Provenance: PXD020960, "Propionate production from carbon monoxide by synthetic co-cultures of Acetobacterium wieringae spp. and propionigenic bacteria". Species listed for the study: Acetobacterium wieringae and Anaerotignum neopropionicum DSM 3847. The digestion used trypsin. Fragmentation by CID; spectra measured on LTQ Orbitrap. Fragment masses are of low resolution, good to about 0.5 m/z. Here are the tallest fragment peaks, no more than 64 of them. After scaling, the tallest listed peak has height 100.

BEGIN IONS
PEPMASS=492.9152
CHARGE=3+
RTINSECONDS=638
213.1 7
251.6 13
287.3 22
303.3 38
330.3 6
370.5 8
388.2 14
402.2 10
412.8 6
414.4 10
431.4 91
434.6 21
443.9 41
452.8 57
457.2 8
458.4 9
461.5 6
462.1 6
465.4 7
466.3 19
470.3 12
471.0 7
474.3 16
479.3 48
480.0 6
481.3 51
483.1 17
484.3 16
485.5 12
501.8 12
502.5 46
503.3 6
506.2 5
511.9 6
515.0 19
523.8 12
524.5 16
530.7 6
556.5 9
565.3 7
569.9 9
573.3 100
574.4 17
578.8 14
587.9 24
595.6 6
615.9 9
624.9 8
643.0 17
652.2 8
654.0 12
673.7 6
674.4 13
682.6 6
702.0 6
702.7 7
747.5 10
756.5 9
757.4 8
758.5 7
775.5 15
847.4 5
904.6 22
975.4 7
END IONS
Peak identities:
303.3 y2
431.4 y3
502.5 y4
573.3 y5
287.3 y5++
702.7 y6
624.9 y11++
682.6 y12++
458.4 b4
674.4 b6
775.5 b7
388.2 b7++
904.6 b8
452.8 b8++
523.8 b10++
587.9 b11++
652.2 b12++
414.4 y3-NH3
556.5 y5-NH3
443.9 b8-H2O++
479.3 b9-H2O++
515.0 b10-H2O++
643.0 b12-H2O++
574.4 y5 M+1
Possible identities:
* LDKTSETEAAQQR (confidence 99%)
Theoretical neutral mass: 1475.7216 Da | Precursor error: +1.5 ppm | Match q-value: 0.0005 | Observed mass: 1475.724 Da | Residues the ladder does not order: K3-T4, S5-E6